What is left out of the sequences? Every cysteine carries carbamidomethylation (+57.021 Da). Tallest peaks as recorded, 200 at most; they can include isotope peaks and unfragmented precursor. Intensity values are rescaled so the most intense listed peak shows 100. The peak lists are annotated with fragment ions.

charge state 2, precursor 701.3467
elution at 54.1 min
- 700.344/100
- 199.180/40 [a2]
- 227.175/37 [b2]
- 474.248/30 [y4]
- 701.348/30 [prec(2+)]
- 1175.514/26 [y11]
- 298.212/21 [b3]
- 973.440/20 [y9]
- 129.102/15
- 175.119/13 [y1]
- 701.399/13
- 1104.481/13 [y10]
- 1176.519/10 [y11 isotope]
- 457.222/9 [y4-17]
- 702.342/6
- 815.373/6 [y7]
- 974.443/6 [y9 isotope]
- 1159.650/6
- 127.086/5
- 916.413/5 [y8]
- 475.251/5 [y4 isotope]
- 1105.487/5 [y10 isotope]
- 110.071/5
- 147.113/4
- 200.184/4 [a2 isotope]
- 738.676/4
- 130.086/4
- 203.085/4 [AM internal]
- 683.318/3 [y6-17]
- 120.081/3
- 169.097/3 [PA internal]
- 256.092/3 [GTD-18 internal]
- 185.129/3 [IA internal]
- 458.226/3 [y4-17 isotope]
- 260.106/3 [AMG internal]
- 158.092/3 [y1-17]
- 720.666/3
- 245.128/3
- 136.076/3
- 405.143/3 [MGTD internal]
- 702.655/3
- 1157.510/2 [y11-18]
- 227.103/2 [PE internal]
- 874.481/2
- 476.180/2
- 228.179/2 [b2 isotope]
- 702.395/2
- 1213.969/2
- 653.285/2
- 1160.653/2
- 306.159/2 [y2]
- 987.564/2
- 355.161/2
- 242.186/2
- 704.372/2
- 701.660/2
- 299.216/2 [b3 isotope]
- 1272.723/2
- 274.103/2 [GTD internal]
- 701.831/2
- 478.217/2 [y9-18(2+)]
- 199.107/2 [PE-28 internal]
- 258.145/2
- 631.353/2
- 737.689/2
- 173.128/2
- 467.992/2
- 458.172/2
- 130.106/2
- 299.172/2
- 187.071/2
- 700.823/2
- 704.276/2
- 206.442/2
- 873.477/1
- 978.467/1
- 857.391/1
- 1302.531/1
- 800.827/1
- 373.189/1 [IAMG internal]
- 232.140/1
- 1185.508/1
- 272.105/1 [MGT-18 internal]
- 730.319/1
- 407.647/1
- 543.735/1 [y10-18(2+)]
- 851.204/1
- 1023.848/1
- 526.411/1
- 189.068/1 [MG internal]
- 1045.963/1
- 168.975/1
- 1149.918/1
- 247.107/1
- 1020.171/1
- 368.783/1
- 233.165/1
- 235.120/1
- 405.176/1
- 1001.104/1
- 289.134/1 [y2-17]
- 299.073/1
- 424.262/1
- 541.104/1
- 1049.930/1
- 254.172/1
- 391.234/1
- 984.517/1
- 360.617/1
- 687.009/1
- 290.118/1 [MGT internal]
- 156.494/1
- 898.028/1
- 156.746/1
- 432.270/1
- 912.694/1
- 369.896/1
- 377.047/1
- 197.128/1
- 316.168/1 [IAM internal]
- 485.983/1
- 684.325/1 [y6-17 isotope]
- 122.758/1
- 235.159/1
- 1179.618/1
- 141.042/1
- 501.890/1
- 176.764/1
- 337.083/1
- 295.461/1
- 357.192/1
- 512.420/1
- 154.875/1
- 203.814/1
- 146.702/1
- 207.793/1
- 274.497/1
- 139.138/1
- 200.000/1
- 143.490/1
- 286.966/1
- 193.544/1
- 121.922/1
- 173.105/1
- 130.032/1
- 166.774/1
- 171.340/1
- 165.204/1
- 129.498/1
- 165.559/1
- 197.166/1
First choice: LIAMGTDPEPAMR
Certainty: 99%
Chemical formula: C59H100N16O19S2 | Calculated mass: 1400.6792 Da | Error: -0.3 ppm | Protein: Nipped-B-like protein (NIPBL, Q6KC79) | Organism: Homo sapiens | Neutral mass: 1400.679 Da | Residues whose order the peaks leave open: D7-E9, P10-A11

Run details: Organism of origin: Homo sapiens. Experimental condition: clinical group: histologically normal; time: adult; material: ovary; extract: SDS-PAGE gel protein fractionation; method: gel fractionation, LTQ Orbitrap Elite; fraction: 04. Fragmentation was carried out by HCD.